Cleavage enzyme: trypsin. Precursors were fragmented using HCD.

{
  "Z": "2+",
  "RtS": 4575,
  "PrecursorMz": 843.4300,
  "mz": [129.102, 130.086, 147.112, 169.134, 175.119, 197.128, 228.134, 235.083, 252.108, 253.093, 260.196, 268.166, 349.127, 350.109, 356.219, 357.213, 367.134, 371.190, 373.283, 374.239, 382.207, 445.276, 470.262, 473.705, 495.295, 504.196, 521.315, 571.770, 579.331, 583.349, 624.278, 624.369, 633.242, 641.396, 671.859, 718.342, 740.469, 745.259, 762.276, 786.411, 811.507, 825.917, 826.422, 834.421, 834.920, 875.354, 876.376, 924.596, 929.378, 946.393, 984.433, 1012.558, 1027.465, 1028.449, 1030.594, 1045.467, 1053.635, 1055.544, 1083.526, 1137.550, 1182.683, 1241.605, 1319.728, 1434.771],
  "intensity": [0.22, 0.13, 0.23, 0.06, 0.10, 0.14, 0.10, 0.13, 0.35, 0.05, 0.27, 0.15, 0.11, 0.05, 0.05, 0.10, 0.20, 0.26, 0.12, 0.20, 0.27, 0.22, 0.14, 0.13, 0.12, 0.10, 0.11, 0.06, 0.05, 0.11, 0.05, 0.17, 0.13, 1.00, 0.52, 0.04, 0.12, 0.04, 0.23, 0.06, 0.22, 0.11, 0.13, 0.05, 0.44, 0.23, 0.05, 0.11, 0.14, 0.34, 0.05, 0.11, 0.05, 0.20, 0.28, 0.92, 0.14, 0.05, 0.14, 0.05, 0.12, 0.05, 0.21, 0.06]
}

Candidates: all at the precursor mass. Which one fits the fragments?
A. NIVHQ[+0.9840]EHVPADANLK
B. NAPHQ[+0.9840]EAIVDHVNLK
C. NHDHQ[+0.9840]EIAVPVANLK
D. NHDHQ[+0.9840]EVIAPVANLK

Select C (NHDHQ[+0.9840]EIAVPVANLK). A count of matched b and y ions gives 8 for A, 4 for B, 24 for C and 19 for D.

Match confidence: 0.99
Peak annotations:
* 147.112 = y1+
* 260.196 = y2+
* 374.239 = y3+
* 445.276 = y4+
* 641.396 = y6+
* 740.469 = y7+
* 811.507 = y8+
* 924.596 = y9+
* 1053.635 = y10+
* 1182.683 = y11+
* 1319.728 = y12+
* 1434.771 = y13+
* 786.411 = y14++
* 252.108 = b2+
* 367.134 = b3+
* 504.196 = b4+
* 633.242 = b5+
* 762.276 = b6+
* 875.354 = b7+
* 946.393 = b8+
* 473.705 = b8++
* 1045.467 = b9+
* 571.770 = b10++
* 1241.605 = b11+
* 129.102 = y1-H2O+
* 130.086 = y1-NH3+
* 357.213 = y3-NH3+
* 624.369 = y6-NH3+
* 235.083 = b2-NH3+
* 349.127 = b3-H2O+
* 350.109 = b3-NH3+
* 745.259 = b6-NH3+
* 929.378 = b8-NH3+
* 1027.465 = b9-H2O+
* 1028.449 = b9-NH3+
* 834.421 = prec-H2O++
* 834.920 = prec-NH3++
* 169.134 = internal-VP-CO
* 197.128 = internal-VP
* 228.134 = internal-NL
* 253.093 = internal-HD
* 268.166 = internal-AVP
* 382.207 = internal-PVAN
* 495.295 = internal-PVANL